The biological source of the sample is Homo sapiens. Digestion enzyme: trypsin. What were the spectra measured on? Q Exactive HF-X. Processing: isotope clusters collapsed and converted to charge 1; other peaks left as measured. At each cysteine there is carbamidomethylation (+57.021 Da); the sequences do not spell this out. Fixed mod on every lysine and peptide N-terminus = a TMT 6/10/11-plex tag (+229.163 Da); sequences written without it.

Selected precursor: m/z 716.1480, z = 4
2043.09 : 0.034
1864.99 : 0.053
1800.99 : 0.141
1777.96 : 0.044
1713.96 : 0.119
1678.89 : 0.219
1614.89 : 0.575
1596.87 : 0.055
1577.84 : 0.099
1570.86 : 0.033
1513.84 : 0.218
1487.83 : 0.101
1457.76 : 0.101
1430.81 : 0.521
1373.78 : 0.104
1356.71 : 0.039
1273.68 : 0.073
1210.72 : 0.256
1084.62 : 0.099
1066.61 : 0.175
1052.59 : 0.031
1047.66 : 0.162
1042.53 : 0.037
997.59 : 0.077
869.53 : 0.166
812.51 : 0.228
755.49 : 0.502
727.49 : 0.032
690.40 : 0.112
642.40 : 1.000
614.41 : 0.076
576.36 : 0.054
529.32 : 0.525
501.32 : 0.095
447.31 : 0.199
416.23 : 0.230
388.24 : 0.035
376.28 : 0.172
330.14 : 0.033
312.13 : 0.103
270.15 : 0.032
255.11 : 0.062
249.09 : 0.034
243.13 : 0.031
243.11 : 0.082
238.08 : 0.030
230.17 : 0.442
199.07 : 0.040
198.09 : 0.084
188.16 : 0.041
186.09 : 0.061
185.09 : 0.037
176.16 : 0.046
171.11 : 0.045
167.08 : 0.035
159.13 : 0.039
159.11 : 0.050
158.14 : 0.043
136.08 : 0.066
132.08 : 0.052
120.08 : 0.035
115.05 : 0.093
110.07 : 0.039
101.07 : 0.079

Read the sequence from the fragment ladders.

The 4+ precursor ion, m/z 716.1480, has neutral mass 2860.563 Da.

Reading from the C-terminal end, the y series starts at water plus a proton (19.018):
y1 376.28: +357.26 = K(+229.16)
y2 447.31: +71.03 = A
y3 576.36: +129.05 = E
y4 690.40: +114.04 = N
y5 1047.66: +357.26 = K(+229.16)
y6 1210.72: +163.06 = Y
y7 1373.78: +163.06 = Y
y8 1430.81: +57.03 = G
y9 1577.84: +147.03 = M(+15.99)
y10 1678.89: +101.05 = T
y11 1777.96: +99.07 = V
y12 1864.99: +87.03 = S
From: last y ion; to: whole peptide (MH+); difference: 996.58 = an unassigned stretch

b ladder as read from the N-terminus, with a proton (1.007) as the base:
b? 416.23: +415.22 = a gap that fits W, or A + D, or E + G, after taking off the terminal +229.16 (order open)
b? 529.32: +113.09 = L/I
b? 642.40: +113.08 = L/I
b? 755.49: +113.09 = L/I
b? 812.51: +57.02 = G
b? 869.53: +57.02 = G
b? 997.59: +128.06 = Q
b? 1084.62: +87.03 = S

The steps fix {415.22}LLLGGQSVTM[+15.9949]GYYKNEAK, where a mass stands for residues that they leave open. Any L could be I.

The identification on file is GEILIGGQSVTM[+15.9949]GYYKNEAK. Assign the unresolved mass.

Gap 415.22 -> [+229.1629]-GE (415.227)
Its calculated mass is 2860.561 Da, and the precursor gives 2860.563.

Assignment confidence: near certain
What each peak is: b4 642.40, y10-CH4SO 1614.89, b3 529.32, y8 1430.81, b5 755.49, intact tag 230.17, y6 1210.72, b2 416.23, b6 812.51, y10 1678.89, y9-CH4SO 1513.84, y2 447.31, b9-H2O 1066.61, y1 376.28, b7 869.53, y5 1047.66, y12-CH4SO 1800.99, y11-CH4SO 1713.96, y4 690.40, y7 1373.78, y9 1577.84, b9 1084.62, a3 501.32, internal-GG 115.05, internal-GGQ 243.11, Q immonium 101.07, b8 997.59, a4 614.41, Y immonium 136.08, internal-GQ 186.09, y3 576.36, y12 1864.99, internal-IG 171.11, y11 1777.96, a2 388.24, y15-CH4SO 2043.09, internal-TM[+15.9949] 249.09, internal-GGQS 330.14, a5 727.49, internal-EI 243.13